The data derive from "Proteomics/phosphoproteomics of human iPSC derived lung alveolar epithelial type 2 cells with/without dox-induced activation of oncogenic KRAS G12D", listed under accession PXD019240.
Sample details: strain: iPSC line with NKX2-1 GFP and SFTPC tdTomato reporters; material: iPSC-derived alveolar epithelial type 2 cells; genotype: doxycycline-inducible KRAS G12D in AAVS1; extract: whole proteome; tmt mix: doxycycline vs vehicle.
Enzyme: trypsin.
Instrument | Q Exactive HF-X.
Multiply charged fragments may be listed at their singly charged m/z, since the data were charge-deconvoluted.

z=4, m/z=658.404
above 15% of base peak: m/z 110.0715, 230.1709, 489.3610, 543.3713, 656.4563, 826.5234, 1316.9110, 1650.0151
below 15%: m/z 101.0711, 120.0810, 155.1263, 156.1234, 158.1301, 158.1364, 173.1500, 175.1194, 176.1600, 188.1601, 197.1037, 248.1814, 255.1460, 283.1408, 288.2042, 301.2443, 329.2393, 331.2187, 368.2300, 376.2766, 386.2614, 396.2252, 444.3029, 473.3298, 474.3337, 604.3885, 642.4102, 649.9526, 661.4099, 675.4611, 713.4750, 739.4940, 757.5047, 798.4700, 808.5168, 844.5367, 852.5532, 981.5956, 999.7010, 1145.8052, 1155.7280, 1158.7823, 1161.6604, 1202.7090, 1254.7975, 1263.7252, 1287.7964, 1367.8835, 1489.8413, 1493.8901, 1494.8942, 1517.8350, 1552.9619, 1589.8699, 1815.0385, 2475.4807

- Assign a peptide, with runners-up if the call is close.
  (+229.16)-TIVITSHPGQIVK(+229.16)HGDIK(+229.16) (secure)

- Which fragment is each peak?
  101.0711 [immonium Q]; 110.0715 [immonium H]; 230.1709 [cleaved tag]; 283.1408 [int. PGQ]; 331.2187 [b1]; 376.2766 [y1]; 396.2252 [int. PGQI]; 444.3029 [b2]; 489.3610 [y2]; 543.3713 [b3]; 604.3885 [y3]; 656.4563 [b4]; 661.4099 [y4]; 739.4940 [b5-H2O]; 757.5047 [b5]; 798.4700 [y5]; 826.5234 [b6-H2O]; 844.5367 [b6]; 852.5532 [int. PGQIVK(+229.16)]; 981.5956 [b7]; 1155.7280 [y6]; 1254.7975 [y7]; 1263.7252 [b10]; 1367.8835 [y8]; 1552.9619 [y10]; 1650.0151 [y11]

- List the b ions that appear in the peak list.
  b1, b2, b3, b4, b5, b6, b7 and b10.